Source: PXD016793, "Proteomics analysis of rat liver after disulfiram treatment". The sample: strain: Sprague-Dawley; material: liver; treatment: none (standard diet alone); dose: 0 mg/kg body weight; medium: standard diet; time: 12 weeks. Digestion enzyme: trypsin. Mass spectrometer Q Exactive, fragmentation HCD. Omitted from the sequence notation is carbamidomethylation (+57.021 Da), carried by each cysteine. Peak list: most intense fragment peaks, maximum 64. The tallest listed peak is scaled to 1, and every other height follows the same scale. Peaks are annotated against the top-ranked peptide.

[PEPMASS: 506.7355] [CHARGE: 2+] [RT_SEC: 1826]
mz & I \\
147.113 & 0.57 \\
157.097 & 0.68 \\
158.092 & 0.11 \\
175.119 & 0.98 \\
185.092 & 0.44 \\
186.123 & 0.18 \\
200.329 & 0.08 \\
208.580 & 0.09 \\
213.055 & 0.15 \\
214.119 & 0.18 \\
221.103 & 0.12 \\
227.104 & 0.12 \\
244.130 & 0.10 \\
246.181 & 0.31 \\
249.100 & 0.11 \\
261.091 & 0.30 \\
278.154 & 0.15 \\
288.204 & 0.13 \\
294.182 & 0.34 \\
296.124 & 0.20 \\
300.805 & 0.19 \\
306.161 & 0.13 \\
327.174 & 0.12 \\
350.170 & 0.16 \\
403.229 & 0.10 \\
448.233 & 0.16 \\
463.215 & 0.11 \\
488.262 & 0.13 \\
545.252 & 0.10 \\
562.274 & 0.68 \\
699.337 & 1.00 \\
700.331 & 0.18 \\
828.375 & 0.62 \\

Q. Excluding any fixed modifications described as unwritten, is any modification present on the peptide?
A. None to report.

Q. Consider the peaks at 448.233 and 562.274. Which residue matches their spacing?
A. Difference 114.041, in line with asparagine (N) (residue mass 114.043).

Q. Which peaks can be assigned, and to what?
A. 157.097 = a2 | 158.092 = y1-NH3 | 175.119 = y1 | 185.092 = b2 | 227.104 = int(PE) | 288.204 = y2 | 296.124 = b3-H2O | 350.170 = y5^2 | 448.233 = y3 | 463.215 = y7^2 | 545.252 = y4-NH3 | 562.274 = y4 | 699.337 = y5 | 828.375 = y6

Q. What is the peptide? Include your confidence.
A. SPEHNCLR
Reliability: almost certain, 99%

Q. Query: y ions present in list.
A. y1, y2, y3, y4, y5, y6 and y7.

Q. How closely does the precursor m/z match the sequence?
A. The mass error is +0.8 ppm, as the calculated m/z is 506.7351.